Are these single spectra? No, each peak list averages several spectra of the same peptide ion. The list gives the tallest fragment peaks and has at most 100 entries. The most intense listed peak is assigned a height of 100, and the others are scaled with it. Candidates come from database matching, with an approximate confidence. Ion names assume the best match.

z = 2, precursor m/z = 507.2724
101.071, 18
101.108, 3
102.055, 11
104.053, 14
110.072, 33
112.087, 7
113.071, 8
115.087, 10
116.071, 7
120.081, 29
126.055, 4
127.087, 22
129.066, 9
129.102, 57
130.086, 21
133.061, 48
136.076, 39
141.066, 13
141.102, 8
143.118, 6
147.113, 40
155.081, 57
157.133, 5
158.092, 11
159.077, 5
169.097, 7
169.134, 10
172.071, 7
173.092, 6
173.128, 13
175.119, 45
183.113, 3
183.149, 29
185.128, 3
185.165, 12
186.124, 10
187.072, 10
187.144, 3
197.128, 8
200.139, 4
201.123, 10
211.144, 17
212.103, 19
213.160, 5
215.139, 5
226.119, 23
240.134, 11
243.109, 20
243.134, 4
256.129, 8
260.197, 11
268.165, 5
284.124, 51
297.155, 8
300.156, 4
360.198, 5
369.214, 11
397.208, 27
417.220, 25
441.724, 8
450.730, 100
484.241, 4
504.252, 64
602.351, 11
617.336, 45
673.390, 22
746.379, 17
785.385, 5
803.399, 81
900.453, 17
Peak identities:
y9 2+: 450.730
y8: 803.399
y5: 504.252
int PGE: 284.124
y1: 175.119
y6: 617.336
a2: 183.149
b4: 397.208
y4: 417.220
int GGQ: 243.109
Imm-Q: 101.071
b2: 211.144
y7: 746.379
y9: 900.453
Imm-E: 102.055
a4: 369.214
y1-NH3: 158.092
y9-H2O 2+: 441.724
Imm-R-NH3: 112.087
y8-H2O: 785.385
y3: 360.198
b3: 268.165
int GEL: 300.156
int PGELS: 484.241
Interpretation: LPGELSGGQR 99%
Formula: C42H72N14O15 | Monoisotopic mass: 1012.5302 Da | Matched intensity: 48% | Backbone bonds with an ion: 8 of 9 | Protein match: Thiamine import ATP-binding protein ThiQ (thiQ, P31548) | Taxon: Escherichia coli | Order not shown by the fragments: G8-Q9

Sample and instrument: Species of origin: Escherichia coli. Peptides were fragmented with HCD.